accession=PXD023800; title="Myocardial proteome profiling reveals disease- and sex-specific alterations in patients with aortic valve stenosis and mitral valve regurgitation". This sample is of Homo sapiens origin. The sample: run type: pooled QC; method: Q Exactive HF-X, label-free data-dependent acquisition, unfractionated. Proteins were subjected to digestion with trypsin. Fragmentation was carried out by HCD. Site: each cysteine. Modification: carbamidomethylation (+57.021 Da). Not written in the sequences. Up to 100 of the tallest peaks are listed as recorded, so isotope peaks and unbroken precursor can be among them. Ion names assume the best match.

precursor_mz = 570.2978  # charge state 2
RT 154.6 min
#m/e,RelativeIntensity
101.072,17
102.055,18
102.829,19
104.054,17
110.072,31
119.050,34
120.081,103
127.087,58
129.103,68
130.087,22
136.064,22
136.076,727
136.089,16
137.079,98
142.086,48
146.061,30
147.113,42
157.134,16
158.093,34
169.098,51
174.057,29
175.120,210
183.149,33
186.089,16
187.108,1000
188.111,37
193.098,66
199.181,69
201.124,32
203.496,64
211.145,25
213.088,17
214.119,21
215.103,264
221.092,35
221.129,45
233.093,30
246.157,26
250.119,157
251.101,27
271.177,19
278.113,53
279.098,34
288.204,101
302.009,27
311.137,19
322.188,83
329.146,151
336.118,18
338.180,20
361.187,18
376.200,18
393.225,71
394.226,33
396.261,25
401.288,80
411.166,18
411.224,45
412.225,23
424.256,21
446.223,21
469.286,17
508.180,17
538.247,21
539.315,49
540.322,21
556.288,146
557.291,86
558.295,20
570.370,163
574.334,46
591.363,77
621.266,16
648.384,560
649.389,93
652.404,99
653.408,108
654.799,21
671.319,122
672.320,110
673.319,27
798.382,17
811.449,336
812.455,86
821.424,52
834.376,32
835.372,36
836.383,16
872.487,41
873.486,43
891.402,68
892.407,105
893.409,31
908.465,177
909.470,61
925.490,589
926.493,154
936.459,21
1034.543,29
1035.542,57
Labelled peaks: 175.120 y1; 288.204 y2; 401.288 y3; 591.363 y4; 648.384 y5; 811.449 y6; 925.490 y7; 215.103 b2; 329.146 b3; 158.093 y1-NH3; 271.177 y2-NH3; 574.334 y4-NH3; 908.465 y7-NH3; 311.137 b3-H2O; 834.376 b7-H2O; 835.372 b7-NH3; 187.108 a2; 193.098 YG-CO internal; 214.119 VN internal; 221.092 YG internal; 250.119 NY-CO internal; 278.113 NY internal; 361.187 GW(+3.99)I internal; 411.166 YGW(+3.99) internal; 136.076 immonium Y; 137.079 immonium Y isotope; 188.111 a2 isotope; 649.389 y5 isotope; 812.455 y6 isotope; 909.470 y7-NH3 isotope; 926.493 y7 isotope
Possible sequences:
* DVNYGW(+3.99)IIR - very likely
Theoretical neutral mass: 1138.5771 Da | Explained intensity: 64% | Bond coverage: 7 of 8 | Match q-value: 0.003 | Protein's organism: Homo sapiens | Neutral mass: 1138.581 Da | Order taken from the database: D1-V2